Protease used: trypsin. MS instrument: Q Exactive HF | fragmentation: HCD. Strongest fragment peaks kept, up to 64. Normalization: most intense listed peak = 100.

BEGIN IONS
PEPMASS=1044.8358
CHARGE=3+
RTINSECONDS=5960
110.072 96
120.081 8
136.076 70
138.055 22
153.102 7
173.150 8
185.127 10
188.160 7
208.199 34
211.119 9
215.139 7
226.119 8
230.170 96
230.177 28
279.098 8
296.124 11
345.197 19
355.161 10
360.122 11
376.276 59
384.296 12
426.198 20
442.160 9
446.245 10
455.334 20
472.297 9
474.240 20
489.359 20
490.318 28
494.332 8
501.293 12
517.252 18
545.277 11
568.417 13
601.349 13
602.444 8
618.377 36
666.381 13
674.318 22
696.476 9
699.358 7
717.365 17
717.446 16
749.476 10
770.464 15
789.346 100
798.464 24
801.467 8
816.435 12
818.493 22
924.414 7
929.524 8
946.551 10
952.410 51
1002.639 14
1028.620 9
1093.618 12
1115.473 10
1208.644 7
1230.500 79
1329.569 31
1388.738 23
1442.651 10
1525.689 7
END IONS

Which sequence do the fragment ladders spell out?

The precursor at m/z 1044.8358, charge 3+, has a neutral mass of 3131.486 Da.

Start at 19.018 (water plus a proton) and follow the y series from the C-terminus:
y1 376.276: +357.258 = K(+229.16)
y2 490.318: +114.042 = N
y3 618.377: +128.059 = Q
y4 717.446: +99.069 = V
y5 818.493: +101.047 = T
y6 946.551: +128.058 = Q
y7 1093.618: +147.067 = F
y8 1208.644: +115.026 = D
What remains between the final y ion and the whole peptide (MH+)? 1923.85 = a stretch that the mass alone does not identify

From the N-terminus, the b series, with one proton (1.007) as its origin:
b1 345.197: +344.190 = D with the terminal +229.16
b2 474.240: +129.043 = E
b3 545.277: +71.037 = A
b4 674.318: +129.041 = E
b5 789.346: +115.028 = D
b6 952.410: +163.064 = Y
b7 1115.473: +163.063 = Y
b8 1230.500: +115.027 = D
b9 1329.569: +99.069 = V
b10 1442.651: +113.082 = L/I

b 1442.651 plus y 1208.644 differs from the neutral mass plus two protons by 482.21 = a stretch that the mass alone does not identify

Partial sequence: (tmt)-DEAEDYYDVL<482.21>DFQTVQNK(tmt). Each L may be isoleucine.

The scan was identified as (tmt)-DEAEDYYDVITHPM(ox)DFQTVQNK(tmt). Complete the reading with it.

482.21 = THPM(ox) (calculated 482.195)
The peptide's calculated mass is 3131.480 Da.

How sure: secure, 99%
Identified fragments:
376.276 y1
490.318 y2
618.377 y3
717.446 y4
818.493 y5
946.551 y6
1093.618 y7
1208.644 y8
345.197 b1
474.240 b2
545.277 b3
674.318 b4
789.346 b5
952.410 b6
1115.473 b7
1230.500 b8
1329.569 b9
1442.651 b10
601.349 y3-17
801.467 y5-17
929.524 y6-17
1388.738 y10-64
1525.689 b11-18
446.245 a2
924.414 a6
215.139 int(IT)
279.098 int(DY)
360.122 int(PM(ox)D)
442.160 int(DYY)
110.072 imm H
120.081 imm F
136.076 imm Y
230.170 whole tag